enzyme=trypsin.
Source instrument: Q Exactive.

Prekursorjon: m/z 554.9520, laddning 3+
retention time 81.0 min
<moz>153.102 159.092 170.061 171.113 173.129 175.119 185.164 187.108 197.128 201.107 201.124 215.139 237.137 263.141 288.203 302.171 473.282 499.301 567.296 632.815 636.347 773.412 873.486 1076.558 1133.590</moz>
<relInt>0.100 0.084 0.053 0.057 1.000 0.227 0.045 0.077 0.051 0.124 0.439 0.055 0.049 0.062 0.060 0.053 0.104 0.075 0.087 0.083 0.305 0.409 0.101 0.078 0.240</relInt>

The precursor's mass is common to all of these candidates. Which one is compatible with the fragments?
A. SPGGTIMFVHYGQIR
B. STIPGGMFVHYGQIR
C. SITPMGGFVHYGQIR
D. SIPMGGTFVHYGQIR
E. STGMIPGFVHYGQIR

The answer is C, SITPMGGFVHYGQIR. Matching the b and y ions to the spectrum gives 5 for A, 7 for B, 11 for C, 6 for D and 6 for E.

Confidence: high, 99%
Matched peaks: 173.129: a2, 201.124: b2, 773.412: y6, 636.347: y5, 1133.590: y10, 175.119: y1, 473.282: y4, 567.296: y10^2, 632.815: y11^2, 1076.558: y9, 288.203: y2, 215.139: internal-IT, 302.171: b3, 197.128: internal-IT-H2O, 237.137: internal-VH